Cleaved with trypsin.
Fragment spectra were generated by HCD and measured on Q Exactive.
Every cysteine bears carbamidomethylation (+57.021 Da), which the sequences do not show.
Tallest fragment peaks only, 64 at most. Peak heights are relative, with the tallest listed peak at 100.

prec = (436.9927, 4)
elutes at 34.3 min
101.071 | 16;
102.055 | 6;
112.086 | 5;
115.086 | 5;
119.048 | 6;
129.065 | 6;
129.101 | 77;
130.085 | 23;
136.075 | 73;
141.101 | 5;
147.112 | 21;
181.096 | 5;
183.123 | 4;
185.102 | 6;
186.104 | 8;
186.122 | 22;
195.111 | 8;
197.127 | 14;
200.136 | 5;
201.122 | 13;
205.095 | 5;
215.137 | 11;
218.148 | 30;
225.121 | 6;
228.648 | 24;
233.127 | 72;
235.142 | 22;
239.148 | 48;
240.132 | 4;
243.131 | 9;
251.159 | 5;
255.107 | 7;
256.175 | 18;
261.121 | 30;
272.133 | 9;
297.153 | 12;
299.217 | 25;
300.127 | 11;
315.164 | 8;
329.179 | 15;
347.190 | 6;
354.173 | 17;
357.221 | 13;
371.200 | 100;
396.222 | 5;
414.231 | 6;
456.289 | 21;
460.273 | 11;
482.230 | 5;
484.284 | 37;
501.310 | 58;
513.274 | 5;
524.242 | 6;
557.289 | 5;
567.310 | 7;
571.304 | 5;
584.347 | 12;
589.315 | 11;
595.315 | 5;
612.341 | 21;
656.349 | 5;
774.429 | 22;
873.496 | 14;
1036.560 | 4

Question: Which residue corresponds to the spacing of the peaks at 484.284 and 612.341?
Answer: Here the gap is 128.057, a match for glutamine (Q) with its residue mass of 128.059.

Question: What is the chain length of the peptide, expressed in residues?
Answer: Its length is 15 residues.

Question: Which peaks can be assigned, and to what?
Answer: 147.112 -> y1, 218.148 -> y2, 347.190 -> y3, 460.273 -> y4, 589.315 -> y5, 774.429 -> y7, 873.496 -> y8, 1036.560 -> y9, 567.310 -> y10²⁺, 256.175 -> b2, 371.200 -> b3, 186.104 -> b3²⁺, 484.284 -> b4, 612.341 -> b5, 129.101 -> y1-H2O, 130.085 -> y1-NH3, 200.136 -> y2-H2O, 201.122 -> y2-NH3, 329.179 -> y3-H2O, 571.304 -> y5-H2O, 239.148 -> b2-NH3, 354.173 -> b3-NH3, 595.315 -> b5-NH3, 456.289 -> a4, 584.347 -> a5, 186.122 -> internal GK, 215.137 -> internal EL-CO, 225.121 -> internal EL-H2O, 233.127 -> internal PY-CO, 243.131 -> internal EL, 261.121 -> internal PY, 272.133 -> internal RD, 297.153 -> internal GKE-H2O, 315.164 -> internal GKE, 414.231 -> internal VGKE, 513.274 -> internal RDLQ, 101.071 -> immonium Q, 102.055 -> immonium E, 112.086 -> immonium R-NH3, 136.075 -> immonium Y

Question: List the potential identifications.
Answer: VRDLQPYVGKELEAK
Confidence: 0.99

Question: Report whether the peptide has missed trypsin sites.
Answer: Uncut after R2 and K10; total 2.

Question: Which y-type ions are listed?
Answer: y1, y2, y3, y4, y5, y7, y8, y9 and y10.